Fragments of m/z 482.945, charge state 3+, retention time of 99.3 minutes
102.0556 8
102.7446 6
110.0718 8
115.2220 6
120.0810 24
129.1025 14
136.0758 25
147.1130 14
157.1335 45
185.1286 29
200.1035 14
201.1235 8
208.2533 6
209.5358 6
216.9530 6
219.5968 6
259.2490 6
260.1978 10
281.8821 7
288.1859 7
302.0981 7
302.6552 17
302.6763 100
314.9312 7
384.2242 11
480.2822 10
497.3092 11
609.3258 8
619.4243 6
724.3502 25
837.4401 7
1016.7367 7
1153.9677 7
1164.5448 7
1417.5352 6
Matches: {"AIAQILLDEGYIK": "99%"}
Modifications: none | Monoisotopic mass: 1445.8130 Da | Intensity explained: 45% | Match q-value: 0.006
Explained peaks: 157.1335 -> a(2); 185.1286 -> b(2); 724.3502 -> y(6); 136.0758 -> Imm-Y; 129.1025 -> y(1)-H2O; 147.1130 -> y(1); 384.2242 -> b(4); 497.3092 -> b(5); 480.2822 -> y(4); 260.1978 -> y(2); 609.3258 -> y(5); 102.0556 -> Imm-E; 837.4401 -> y(7); 302.0981 -> int. DEG

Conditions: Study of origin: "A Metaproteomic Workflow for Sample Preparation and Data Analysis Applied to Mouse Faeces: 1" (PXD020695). Experimental condition: organism: mouse gut metagenome; material: faeces. The digestion used trypsin. These are HCD spectra acquired on Q Exactive HF.